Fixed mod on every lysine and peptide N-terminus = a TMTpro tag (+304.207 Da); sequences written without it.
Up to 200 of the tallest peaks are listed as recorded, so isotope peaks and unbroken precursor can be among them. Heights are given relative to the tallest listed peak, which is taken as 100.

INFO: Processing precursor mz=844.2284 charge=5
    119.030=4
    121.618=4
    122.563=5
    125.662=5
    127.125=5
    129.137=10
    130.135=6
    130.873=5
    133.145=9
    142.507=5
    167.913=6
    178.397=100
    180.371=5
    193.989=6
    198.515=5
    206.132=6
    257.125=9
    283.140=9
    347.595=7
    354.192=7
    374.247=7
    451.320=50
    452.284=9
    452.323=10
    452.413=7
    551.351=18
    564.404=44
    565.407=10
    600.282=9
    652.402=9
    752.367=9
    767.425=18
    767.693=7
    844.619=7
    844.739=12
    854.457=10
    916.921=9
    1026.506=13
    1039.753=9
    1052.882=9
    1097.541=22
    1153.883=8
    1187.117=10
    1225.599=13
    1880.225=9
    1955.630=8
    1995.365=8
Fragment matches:
mz,ion
451.320,y1 +K
564.404,y2 +L
452.284,b1 +F
551.351,b2 +V
652.402,b3 +T
767.425,b4 +D
854.457,b5 +S
1026.506,b7 +N[Deamidated]G
1097.541,b8 +A
1225.599,b9 +Q
257.125,int QQ
283.140,int PGQ
127.125,reporter ion
129.137,reporter ion
130.135,reporter ion
133.145,reporter ion
452.323,y1 isotope
565.407,y2 isotope
Proposed sequence: FVTDSN[Deamidated]GAQQSTTENPGQQQNVFSNVDLNNLLK, highly likely, 85%; or other, less likely, 15%
Monoisotopic mass: 4216.1170 Da
Error: -2.7 ppm
Explained intensity: 48%
Bond coverage: 10 of 32
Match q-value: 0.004
Protein: Nuclear division defective protein 1 (NDD1, Q08887)
Taxon: Saccharomyces cerevisiae
Order not fixed by the main ion series: N6-G7, Q10-L31

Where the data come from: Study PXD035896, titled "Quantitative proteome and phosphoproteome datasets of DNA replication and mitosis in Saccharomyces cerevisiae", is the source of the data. Organism of origin: Saccharomyces cerevisiae. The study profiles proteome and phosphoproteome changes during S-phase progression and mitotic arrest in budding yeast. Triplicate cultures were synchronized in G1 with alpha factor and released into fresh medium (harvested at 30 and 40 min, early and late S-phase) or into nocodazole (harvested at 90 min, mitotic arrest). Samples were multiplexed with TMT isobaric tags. Recorded for this sample: strain: W303; material: cells; genotype: wild type; medium: YEPD (yeast extract, peptone, glucose); method: TMT isobaric labelling. Digestion was done with trypsin. Fragment ions were generated by HCD.